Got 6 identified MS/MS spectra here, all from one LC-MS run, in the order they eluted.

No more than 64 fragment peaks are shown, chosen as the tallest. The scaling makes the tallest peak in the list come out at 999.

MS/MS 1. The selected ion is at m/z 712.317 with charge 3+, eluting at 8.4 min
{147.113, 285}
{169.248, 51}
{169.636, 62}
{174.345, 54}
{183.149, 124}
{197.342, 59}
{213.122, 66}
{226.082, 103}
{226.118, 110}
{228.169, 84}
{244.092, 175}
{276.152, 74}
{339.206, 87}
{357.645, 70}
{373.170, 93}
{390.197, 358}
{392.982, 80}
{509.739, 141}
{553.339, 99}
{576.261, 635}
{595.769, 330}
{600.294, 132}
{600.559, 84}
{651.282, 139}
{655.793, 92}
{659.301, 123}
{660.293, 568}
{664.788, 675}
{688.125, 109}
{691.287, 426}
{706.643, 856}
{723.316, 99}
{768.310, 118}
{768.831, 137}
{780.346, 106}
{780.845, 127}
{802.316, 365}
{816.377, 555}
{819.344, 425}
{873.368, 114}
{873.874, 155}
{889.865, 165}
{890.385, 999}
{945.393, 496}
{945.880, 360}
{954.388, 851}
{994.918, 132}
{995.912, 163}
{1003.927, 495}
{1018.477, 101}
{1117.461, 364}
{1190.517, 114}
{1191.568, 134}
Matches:
  KVENETDEGDKAQDGENEK - near certain
What each peak is:
ion	m/z
y1+	147.113
y2+	276.152
y3+	390.197
y5+	576.261
y6+	691.287
y7+	819.344
y8+	890.385
y9+	1018.477
y9++	509.739
y11+	1190.517
y11++	595.769
y12++	660.293
y16++	889.865
y17++	954.388
y18++	1003.927
b2+	228.169
b5+	600.294
b7+	816.377
b10+	1117.461
b14++	780.346
b16++	873.368
b18++	994.918
y3-NH3+	373.170
y7-NH3+	802.316
y12-H2O++	651.282
y17-H2O++	945.393
y17-NH3++	945.880
b3-H2O+	339.206
precursor-NH3+++	706.643
int(EN-H2O)	226.082
int(EN)	244.092
b14++ iso1	780.845
b16++ iso1	873.874

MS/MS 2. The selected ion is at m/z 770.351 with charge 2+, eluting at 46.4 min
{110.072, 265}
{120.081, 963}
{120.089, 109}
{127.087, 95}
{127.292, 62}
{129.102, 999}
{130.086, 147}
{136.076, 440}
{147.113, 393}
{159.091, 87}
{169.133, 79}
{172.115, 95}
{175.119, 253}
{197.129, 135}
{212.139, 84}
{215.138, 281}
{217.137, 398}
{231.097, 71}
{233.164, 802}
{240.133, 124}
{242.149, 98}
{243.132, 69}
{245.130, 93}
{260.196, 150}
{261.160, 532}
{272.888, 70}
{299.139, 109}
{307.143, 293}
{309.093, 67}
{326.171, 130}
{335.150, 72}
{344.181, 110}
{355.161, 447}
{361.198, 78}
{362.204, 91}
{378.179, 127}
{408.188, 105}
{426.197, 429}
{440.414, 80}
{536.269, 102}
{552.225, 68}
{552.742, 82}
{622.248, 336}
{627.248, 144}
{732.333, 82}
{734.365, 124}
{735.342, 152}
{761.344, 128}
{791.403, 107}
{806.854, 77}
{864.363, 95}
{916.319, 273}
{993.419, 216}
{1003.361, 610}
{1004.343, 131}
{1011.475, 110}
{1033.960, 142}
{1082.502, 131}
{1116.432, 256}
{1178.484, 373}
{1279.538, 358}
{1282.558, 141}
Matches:
  FLTGQEEIDEAC(+57.02)K - very likely
What each peak is:
ion	m/z
y1+	147.113
y2+	307.143
y3+	378.179
y5+	622.248
y6+	735.342
y7+	864.363
y8+	993.419
y10+	1178.484
y11+	1279.538
b2+	261.160
b3+	362.204
y1-H2O+	129.102
y1-NH3+	130.086
a2+	233.164
precursor-H2O++	761.344
immonium F	120.081

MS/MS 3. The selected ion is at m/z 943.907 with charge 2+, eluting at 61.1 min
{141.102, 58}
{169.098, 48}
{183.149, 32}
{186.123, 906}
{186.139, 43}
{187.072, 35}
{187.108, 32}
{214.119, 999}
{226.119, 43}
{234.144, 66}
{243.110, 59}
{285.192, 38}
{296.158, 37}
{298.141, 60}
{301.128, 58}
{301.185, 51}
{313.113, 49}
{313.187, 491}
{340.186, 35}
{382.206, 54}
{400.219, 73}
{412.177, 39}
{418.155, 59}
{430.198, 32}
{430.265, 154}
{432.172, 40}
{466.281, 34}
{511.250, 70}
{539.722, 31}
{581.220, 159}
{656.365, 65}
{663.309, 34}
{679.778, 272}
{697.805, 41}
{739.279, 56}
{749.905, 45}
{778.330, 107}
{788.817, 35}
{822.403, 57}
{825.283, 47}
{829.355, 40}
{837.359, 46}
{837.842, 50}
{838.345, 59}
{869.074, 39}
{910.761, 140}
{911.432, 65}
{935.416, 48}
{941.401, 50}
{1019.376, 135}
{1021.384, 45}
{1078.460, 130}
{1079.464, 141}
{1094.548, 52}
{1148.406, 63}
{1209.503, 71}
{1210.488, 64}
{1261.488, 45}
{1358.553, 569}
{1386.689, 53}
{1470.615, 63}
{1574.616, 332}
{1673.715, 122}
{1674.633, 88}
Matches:
  NVVSEPIEGHEDYHMM - near certain
What each peak is:
ion	m/z
y3+	418.155
y4+	581.220
y6+	825.283
y8+	1019.376
y9+	1148.406
y10+	1261.488
y11+	1358.553
y11++	679.778
y13+	1574.616
y14+	1673.715
y14++	837.359
b2+	214.119
b3+	313.187
b4+	400.219
b3-NH3+	296.158
b4-H2O+	382.206
b5-H2O+	511.250
a2+	186.123
a3+	285.192
int(VS-H2O)	169.098
int(EG)	187.072
int(VS)	187.108
int(YH)	301.128
int(EPI)	340.186
int(YHM)	432.172
int(PIEGHE)	663.309

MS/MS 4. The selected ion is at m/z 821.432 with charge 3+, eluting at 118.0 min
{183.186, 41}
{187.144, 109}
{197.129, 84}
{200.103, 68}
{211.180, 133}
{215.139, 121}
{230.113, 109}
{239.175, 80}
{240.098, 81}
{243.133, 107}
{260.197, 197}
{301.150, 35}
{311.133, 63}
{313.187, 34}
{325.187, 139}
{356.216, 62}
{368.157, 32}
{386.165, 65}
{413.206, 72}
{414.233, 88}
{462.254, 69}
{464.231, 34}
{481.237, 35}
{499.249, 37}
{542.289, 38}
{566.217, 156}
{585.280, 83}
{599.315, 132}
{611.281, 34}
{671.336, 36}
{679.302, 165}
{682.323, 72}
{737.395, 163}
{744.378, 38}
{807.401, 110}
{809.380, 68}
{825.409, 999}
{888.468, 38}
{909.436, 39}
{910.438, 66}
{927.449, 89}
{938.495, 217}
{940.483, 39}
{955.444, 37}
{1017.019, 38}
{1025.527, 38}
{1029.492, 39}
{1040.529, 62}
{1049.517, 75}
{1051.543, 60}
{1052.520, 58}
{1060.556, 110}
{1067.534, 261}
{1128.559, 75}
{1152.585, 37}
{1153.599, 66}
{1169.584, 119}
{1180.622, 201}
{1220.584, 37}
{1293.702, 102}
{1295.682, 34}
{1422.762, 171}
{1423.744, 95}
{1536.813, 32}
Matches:
  ITQAQEQQIELLEIPEHSDIK - near certain
What each peak is:
ion	m/z
y2+	260.197
y4+	462.254
y5+	599.315
y7+	825.409
y7++	413.206
y8+	938.495
y9+	1067.534
y10+	1180.622
y11+	1293.702
y12+	1422.762
y18++	1060.556
b2+	215.139
b4+	414.233
b5+	542.289
b6+	671.336
b8+	927.449
b9+	1040.529
b10+	1169.584
y7-H2O+	807.401
y9-H2O+	1049.517
y18-H2O++	1051.543
b2-H2O+	197.129
b3-H2O+	325.187
b8-H2O+	909.436
b8-NH3+	910.438
a2+	187.144
int(QA)	200.103
int(TQ)	230.113
int(IE)	243.133
int(TQA)	301.150
int(IEL)	356.216
int(QEQ-H2O)	368.157
int(QEQ)	386.165
int(EQQI)	499.249
int(PEHSD)	566.217
int(PEHSDI)	679.302

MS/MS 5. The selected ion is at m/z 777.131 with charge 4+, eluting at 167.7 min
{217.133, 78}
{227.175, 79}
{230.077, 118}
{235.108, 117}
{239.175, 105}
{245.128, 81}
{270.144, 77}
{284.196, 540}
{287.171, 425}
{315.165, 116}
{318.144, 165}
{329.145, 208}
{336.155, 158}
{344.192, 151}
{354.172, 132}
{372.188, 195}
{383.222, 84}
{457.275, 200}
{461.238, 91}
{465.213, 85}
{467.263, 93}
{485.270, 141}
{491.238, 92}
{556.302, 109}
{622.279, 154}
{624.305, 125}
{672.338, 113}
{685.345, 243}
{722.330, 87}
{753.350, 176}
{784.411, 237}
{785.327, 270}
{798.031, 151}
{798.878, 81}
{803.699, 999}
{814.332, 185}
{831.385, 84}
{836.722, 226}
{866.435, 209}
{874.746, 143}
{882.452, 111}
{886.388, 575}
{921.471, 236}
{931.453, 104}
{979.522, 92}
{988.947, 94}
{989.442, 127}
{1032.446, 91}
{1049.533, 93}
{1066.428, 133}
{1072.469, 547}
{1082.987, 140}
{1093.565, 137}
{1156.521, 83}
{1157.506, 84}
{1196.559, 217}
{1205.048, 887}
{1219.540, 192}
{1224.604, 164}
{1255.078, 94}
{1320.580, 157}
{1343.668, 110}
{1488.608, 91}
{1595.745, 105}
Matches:
  SGGIGILVPFTSHEDHDFFQHVEMHLR - near certain
What each peak is:
ion	m/z
y4+	556.302
y5+	685.345
y6+	784.411
y7+	921.471
y7++	461.238
y8+	1049.533
y10+	1343.668
y10++	672.338
y12+	1595.745
y15++	988.947
y16++	1032.446
y17++	1082.987
y17+++	722.330
y18++	1156.521
y19++	1205.048
y19+++	803.699
y20+++	836.722
b4+	315.165
b5+	372.188
b6+	485.270
y4-NH3++	270.144
b5-H2O+	354.172
b6-H2O+	467.263
a4+	287.171
a5+	344.192
a6+	457.275
int(IGI)	284.196
int(FTS-H2O)	318.144
int(FTS)	336.155
y15++ iso1	989.442

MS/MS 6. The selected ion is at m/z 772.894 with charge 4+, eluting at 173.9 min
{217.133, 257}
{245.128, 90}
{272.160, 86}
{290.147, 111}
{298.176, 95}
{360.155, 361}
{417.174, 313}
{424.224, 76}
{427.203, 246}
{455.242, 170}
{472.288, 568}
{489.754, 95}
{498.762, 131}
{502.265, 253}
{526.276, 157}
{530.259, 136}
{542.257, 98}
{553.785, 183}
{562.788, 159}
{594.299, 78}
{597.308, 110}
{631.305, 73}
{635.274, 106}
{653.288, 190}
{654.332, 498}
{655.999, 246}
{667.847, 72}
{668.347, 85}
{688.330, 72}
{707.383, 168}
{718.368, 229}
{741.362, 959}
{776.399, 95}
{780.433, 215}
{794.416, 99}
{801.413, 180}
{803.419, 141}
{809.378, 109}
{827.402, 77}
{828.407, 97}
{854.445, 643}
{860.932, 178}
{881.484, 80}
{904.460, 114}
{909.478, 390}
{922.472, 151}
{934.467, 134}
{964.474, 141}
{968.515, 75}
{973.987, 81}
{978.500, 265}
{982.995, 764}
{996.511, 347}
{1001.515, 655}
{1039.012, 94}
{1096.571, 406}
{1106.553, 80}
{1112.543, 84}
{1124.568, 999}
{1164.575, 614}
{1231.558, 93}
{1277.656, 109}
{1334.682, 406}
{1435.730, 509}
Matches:
  TTIRPPNESQPFDGITGLYFLSGAVHDR - near certain
What each peak is:
ion	m/z
y2+	290.147
y3+	427.203
y4+	526.276
y5+	597.308
y6+	654.332
y7+	741.362
y8+	854.445
y9+	1001.515
y10+	1164.575
y11+	1277.656
y12+	1334.682
y12++	667.847
y13+	1435.730
y13++	718.368
y15++	803.419
y16++	860.932
y17++	934.467
y18++	982.995
b4+	472.288
b7+	780.433
b8+	909.478
b8++	455.242
b9+	996.511
b9++	498.762
b10+	1124.568
b10++	562.788
y15-H2O++	794.416
y18-H2O++	973.987
b3-H2O+	298.176
b9-H2O+	978.500
b9-H2O++	489.754
b10-H2O+	1106.553
b10-H2O++	553.785
a8+	881.484
a9+	968.515
a10+	1096.571
int(PF-CO)	217.133
int(PF)	245.128
int(GIT)	272.160
int(PFD)	360.155
int(PFDG)	417.174
int(LYF)	424.224
int(PFDGI)	530.259
int(PFDGIT)	631.305
int(PPNESQ)	653.288
y12++ iso1	668.347

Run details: Sample: Homo sapiens. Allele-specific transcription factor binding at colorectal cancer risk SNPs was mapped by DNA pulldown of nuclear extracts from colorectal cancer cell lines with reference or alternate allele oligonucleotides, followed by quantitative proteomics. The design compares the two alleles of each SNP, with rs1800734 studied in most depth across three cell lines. Experimental condition: strain: LoVo. Which fragmentation method? HCD.